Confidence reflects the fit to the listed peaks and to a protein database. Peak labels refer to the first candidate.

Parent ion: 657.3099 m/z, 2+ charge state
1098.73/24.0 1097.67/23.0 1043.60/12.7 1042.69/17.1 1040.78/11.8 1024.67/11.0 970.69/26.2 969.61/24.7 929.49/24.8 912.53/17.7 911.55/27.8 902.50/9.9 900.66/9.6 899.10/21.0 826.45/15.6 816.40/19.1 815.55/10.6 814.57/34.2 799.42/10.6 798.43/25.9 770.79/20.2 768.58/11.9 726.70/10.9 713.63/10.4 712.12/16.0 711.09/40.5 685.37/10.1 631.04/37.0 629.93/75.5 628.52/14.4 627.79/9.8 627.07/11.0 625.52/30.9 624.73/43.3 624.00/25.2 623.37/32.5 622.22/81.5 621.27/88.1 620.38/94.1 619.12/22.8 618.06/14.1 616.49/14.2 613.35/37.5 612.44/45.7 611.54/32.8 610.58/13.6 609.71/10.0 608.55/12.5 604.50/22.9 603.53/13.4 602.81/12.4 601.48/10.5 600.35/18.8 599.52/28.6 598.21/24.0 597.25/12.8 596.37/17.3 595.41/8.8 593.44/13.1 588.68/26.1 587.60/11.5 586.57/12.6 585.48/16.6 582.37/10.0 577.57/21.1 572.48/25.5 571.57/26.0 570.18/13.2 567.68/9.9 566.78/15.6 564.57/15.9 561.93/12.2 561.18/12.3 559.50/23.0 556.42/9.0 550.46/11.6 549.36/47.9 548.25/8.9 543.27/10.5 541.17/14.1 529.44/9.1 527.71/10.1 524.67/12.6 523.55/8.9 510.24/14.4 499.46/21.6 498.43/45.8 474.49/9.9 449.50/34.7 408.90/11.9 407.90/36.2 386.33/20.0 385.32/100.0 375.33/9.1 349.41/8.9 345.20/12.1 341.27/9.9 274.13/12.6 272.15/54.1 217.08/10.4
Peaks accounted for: y2 +PR 272.15; y5 +DPN 598.21; y8 +ENK 969.61; y9 +Q 1097.67; y9^2+ 549.36; b2 +TD 217.08; b3 +Q 345.20
Candidate: TDQENKDPNPR (0.90)
PTMs: none; Theoretical neutral mass: 1312.6008 Da; Mass error: +3.4 ppm; Share of listed intensity explained: 9%; Backbone bonds with an ion: 4 of 10; Protein's organism: Homo sapiens; Observed mass: 1312.605 Da; Residues the ladder does not order: T1-D2, E4-K6, D7-N9, P10-R11

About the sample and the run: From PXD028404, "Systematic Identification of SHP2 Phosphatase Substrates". The material is from Homo sapiens. Experimental condition: strain: HEK293 SHP2 knockout; material: cells; genotype: SHP2 C459S/D425A substrate-trapping mutant; treatment: EGF; extract: global, PT66 phosphotyrosine antibody and PolyMAC enrichment. Protease used: trypsin. Fragmentation was carried out by CID, with LTQ Orbitrap Velos as the instrument. Fragments were measured at unit resolution, so match them within 0.5 m/z.